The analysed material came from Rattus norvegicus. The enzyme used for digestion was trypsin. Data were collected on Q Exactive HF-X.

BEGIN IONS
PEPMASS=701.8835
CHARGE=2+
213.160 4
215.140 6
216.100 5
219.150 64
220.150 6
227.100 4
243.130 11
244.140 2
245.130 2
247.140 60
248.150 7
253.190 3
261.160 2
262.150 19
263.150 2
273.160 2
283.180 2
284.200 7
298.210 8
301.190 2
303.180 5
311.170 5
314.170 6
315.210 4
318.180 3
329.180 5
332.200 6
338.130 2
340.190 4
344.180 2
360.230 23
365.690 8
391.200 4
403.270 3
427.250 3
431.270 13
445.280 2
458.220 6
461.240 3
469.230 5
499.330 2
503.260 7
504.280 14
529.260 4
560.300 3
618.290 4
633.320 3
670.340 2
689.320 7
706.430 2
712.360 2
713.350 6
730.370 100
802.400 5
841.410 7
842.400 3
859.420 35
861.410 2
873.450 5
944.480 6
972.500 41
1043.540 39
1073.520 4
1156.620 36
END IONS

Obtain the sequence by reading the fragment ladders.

Since the precursor at m/z 701.8835 has charge 2+, its neutral mass is 1401.752 Da.

From the C-terminus, the y series, with water plus one proton (19.018) as its origin:
y2 262.150: +243.132 = a gap, perhaps D + K, or R + S
y3 391.200: +129.050 = E
y4 504.280: +113.080 = L/I
y5 633.320: +129.040 = E
y6 730.370: +97.050 = P
y7 859.420: +129.050 = E
y8 972.500: +113.080 = L/I
y9 1043.540: +71.040 = A
y10 1156.620: +113.080 = L/I
Gap between the last y ion and the whole peptide (MH+): 246.14 = a gap, perhaps F + V

b ladder as read from the N-terminus, with a proton (1.007) as the base:
b2 247.140: +246.133 = a gap, perhaps F + V
b3 360.230: +113.090 = L/I
b4 431.270: +71.040 = A

Sequence with mass gaps: <246.133>LALEPELE<243.132>. Mass does not tell L from I, so L stands for either.

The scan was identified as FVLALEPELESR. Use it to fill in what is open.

Gap 246.133 -> FV (246.137)
Gap 243.132 -> SR (243.133)
Total: 1401.750 Da calculated, 1401.752 Da from the precursor.

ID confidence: 0.99
Fragment annotation: y2 (262.150) | y3 (391.200) | y4 (504.280) | y5 (633.320) | y6 (730.370) | y6++ (365.690) | y7 (859.420) | y8 (972.500) | y9 (1043.540) | y10 (1156.620) | b2 (247.140) | b3 (360.230) | b4 (431.270) | y2-H2O (244.140) | y6-H2O (712.360) | y6-NH3 (713.350) | y7-H2O (841.410) | y7-NH3 (842.400) | a2 (219.150) | a4 (403.270) | internal VL (213.160) | internal LAL (298.210) | internal ALE (314.170) | internal LEPE (469.230)